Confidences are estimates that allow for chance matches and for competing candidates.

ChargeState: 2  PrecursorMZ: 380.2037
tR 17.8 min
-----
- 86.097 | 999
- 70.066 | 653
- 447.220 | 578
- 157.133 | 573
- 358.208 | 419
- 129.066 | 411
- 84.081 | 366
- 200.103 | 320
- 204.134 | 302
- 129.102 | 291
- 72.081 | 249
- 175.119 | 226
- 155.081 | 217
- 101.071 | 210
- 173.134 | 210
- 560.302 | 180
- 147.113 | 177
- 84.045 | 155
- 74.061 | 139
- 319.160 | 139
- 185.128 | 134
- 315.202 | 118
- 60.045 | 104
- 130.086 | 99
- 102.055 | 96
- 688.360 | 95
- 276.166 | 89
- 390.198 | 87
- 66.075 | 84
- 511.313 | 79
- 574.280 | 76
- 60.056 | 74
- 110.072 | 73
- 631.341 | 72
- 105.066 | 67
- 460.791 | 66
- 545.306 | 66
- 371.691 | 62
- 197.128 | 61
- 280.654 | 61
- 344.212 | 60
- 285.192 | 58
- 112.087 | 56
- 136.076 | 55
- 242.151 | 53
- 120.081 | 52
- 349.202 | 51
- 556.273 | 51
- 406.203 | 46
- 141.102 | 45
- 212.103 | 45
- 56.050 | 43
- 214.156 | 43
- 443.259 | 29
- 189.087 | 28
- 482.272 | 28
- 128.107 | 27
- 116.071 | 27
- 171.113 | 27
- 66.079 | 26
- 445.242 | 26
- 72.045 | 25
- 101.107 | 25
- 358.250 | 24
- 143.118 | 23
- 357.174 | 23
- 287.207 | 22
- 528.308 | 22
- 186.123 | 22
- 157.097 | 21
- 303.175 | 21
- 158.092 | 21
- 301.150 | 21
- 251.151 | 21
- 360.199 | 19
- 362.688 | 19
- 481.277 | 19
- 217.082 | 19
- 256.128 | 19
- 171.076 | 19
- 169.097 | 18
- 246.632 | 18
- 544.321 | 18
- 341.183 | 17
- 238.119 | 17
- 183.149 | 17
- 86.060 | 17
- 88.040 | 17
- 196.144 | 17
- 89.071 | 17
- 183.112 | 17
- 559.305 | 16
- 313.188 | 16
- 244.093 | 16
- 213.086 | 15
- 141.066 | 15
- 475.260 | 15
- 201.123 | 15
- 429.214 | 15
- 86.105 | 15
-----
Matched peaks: [(147.113, "y1 +K"), (204.134, "y2 +G"), (319.160, "y3 +D"), (390.198, "y4 +A"), (447.220, "y5 +G"), (560.302, "y6 +L"), (280.654, "y6++"), (631.341, "y7 +A"), (688.360, "y8 +G"), (129.066, "b2 +AG"), (200.103, "b3 +A"), (313.188, "b4 +L"), (556.273, "b7 +GAD"), (129.102, "y1-H2O"), (130.086, "y1-NH3"), (186.123, "y2-H2O"), (301.150, "y3-H2O"), (429.214, "y5-H2O"), (101.071, "a2"), (285.192, "a4"), (371.691, "parent-NH3++"), (242.151, "int. GAL"), (244.093, "int. GAD"), (357.174, "int. LGAD"), (84.081, "Imm-K-NH3"), (86.097, "Imm-L/I"), (88.040, "Imm-D"), (101.107, "Imm-K")]
Likeliest peptide: AGALGADGK
Certainty: 99%
Mods: none
Intensity explained: 47%
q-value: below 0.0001
Protein match: Hephaestin (HEPH, Q9BQS7)
Position in protein: 562-570
Taxon: Homo sapiens
Observed mass: 758.393 Da
Order not shown by the fragments: none

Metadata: The sample derives from Homo sapiens. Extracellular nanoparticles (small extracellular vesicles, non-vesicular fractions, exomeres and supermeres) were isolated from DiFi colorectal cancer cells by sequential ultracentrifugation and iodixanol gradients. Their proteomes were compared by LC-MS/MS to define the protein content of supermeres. The sample was digested using trypsin. Fragment spectra were generated by HCD and measured on Q Exactive Plus.